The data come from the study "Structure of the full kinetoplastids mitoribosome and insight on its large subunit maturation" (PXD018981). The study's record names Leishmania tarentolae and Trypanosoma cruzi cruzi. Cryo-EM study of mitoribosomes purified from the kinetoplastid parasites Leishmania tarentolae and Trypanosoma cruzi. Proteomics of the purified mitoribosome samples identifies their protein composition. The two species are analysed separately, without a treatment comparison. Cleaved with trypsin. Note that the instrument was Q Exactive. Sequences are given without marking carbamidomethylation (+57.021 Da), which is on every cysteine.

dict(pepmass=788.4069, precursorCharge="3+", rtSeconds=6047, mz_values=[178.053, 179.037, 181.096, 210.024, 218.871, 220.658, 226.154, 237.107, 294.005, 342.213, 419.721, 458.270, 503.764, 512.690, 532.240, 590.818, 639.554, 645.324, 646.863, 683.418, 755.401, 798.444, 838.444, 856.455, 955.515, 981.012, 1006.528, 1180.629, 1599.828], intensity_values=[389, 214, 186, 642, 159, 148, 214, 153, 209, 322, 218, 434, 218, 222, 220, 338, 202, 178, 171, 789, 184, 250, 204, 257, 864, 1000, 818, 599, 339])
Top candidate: YCTELKFLQPGEVDPKPVSR (0.60) / none of these (0.40)
Observed mass: 2362.199 Da
Fragment ions:
683.418	y_6
1180.629	y_11
458.270	y_4
590.818	y_11++
342.213	y_6++
798.444	y_7